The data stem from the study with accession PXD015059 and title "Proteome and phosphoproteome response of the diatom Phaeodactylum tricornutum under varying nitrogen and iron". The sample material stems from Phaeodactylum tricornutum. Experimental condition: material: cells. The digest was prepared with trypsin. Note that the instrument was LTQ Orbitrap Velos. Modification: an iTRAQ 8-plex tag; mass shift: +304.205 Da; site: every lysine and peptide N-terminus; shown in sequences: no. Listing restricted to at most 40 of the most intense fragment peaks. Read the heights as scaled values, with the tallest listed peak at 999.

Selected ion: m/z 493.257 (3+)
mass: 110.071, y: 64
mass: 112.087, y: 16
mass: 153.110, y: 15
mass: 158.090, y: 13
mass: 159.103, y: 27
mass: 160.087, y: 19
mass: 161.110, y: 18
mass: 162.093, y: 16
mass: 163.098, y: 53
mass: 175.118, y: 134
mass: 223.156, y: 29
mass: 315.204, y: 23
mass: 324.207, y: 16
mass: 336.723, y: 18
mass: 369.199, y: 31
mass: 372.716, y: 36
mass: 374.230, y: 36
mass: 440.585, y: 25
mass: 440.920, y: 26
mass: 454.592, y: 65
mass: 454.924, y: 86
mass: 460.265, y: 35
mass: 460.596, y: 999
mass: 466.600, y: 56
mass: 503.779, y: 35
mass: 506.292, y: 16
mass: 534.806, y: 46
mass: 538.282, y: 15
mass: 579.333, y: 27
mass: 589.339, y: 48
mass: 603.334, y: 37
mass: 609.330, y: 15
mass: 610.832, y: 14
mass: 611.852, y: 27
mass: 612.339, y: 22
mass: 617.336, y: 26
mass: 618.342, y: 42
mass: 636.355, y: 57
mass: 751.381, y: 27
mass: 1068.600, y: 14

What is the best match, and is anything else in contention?
S[Phospho]VRDGPIGHR, 0.99

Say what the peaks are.
precursor-H3PO4+++ at 460.596 | y1 at 175.118 | H immonium at 110.071 | y6 at 636.355 | b8-H3PO4++ at 534.806 | b9-H3PO4++ at 603.334 | b4-H3PO4++ at 372.716 | y9++ at 503.779 | y3 at 369.199 | y7 at 751.381 | y5 at 579.333 | b3-H3PO4++ at 315.204 | b7-H3PO4++ at 506.292 | R-NH3 immonium at 112.087 | b8-H3PO4 at 1068.600 | y1-NH3 at 158.090

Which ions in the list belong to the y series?
y1, y3, y5, y6, y7 and y9.